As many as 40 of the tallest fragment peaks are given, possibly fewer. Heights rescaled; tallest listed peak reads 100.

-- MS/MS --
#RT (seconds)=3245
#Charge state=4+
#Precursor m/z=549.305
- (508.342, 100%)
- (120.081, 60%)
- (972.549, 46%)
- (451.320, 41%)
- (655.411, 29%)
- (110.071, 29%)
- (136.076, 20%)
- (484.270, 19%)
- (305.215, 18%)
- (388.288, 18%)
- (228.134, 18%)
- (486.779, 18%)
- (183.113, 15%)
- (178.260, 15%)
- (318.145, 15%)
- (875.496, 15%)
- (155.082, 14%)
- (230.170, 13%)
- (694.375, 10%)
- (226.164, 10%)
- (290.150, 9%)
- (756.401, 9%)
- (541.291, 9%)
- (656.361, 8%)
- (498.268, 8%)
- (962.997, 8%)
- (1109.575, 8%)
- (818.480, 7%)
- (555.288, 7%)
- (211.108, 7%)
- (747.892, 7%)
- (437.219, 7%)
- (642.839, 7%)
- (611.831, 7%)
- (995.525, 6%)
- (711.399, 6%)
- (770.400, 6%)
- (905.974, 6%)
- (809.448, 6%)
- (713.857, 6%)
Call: INFDK(+304.21)YHPGYFGK(+304.21)
Estimated probability: 0.99
Alternatives: n/a
Chemical formula: C93[13C]14H154N20[15N]4O25
Calculated mass: 2193.1868 Da
Explained intensity: 74%
Bond coverage: 8 of 12
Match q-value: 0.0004
Taxon: Mus musculus
Peak identities: y2 = 508.342 | Imm-F = 120.081 | y6 = 972.549 | y1 = 451.320 | y3 = 655.411 | Imm-H = 110.071 | Imm-Y = 136.076 | whole tag = 305.215 | b2 = 228.134 | y6^2 = 486.779 | PGY internal = 318.145 | y5 = 875.496 | PG internal = 155.082 | y12^3 = 694.375 | y1^2 = 226.164 | y11^3 = 656.361 | y4 = 818.480 | b2-NH3 = 211.108 | b7^2 = 611.831 | DK(+304.21)Y internal = 711.399 | b10^2 = 770.400 | NFDK(+304.21) internal = 809.448

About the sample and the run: Sample organism: Mus musculus. Sample details: material: heart. Digested with trypsin. Instrument: Orbitrap Fusion Lumos, HCD.